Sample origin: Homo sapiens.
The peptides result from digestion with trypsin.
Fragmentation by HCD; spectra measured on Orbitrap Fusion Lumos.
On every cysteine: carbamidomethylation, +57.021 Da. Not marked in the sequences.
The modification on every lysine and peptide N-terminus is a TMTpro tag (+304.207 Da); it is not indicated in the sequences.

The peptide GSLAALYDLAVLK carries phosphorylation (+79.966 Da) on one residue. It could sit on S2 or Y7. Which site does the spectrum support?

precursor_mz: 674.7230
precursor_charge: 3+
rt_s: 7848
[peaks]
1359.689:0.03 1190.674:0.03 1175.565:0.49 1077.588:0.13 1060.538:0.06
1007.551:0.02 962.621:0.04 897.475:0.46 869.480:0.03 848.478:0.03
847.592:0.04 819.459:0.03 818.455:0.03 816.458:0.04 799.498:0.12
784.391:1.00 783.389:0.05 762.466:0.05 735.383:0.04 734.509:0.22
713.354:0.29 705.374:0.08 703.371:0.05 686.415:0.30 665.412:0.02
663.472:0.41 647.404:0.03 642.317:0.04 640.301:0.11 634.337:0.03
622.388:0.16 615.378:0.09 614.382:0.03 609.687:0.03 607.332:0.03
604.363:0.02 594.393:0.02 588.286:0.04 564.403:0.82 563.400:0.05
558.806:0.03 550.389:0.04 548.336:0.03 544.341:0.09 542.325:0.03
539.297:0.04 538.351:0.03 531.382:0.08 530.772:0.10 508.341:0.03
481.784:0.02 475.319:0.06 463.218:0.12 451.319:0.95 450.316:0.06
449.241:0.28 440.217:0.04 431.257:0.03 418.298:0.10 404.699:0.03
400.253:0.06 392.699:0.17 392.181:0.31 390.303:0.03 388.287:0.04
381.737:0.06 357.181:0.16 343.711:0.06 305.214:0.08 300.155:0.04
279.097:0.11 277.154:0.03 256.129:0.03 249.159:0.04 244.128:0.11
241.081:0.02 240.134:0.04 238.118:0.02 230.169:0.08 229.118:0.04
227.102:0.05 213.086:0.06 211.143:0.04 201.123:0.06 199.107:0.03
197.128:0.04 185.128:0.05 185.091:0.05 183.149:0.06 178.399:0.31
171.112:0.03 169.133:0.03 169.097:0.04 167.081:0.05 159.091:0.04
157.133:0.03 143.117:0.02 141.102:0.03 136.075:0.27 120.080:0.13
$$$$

With the modification on S2 there is a fit to b4 at 713.354, b5 at 784.391 and b6 at 897.475; with it on Y7 there is not. The modification is assigned to S2: GS(ph)LAALYDLAVLK.

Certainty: very high, 99%
Explained peaks:
* 136.075 = imm(Y)
* 143.117 = int AV-CO
* 157.133 = int LA-CO
* 171.112 = int AV
* 185.128 = int LA
* 201.123 = int DL-CO
* 229.118 = int DL
* 249.159 = int LY-CO
* 277.154 = int LY
* 279.097 = int YD
* 300.155 = int DLA
* 305.214 = whole tag
* 392.181 = int LYD
* 431.257 = b2-H3PO4
* 451.319 = y1
* 463.218 = int ALYD
* 544.341 = b3-H3PO4
* 564.403 = y2
* 615.378 = b4-H3PO4
* 642.317 = b3
* 663.472 = y3
* 686.415 = b5-H3PO4
* 713.354 = b4
* 734.509 = y4
* 784.391 = b5
* 799.498 = b6-H3PO4
* 847.592 = y5
* 869.480 = a6
* 897.475 = b6
* 962.621 = y6
* 1060.538 = b7
* 1077.588 = b8-H3PO4
* 1175.565 = b8
* 1190.674 = b9-H3PO4
* 1359.689 = b10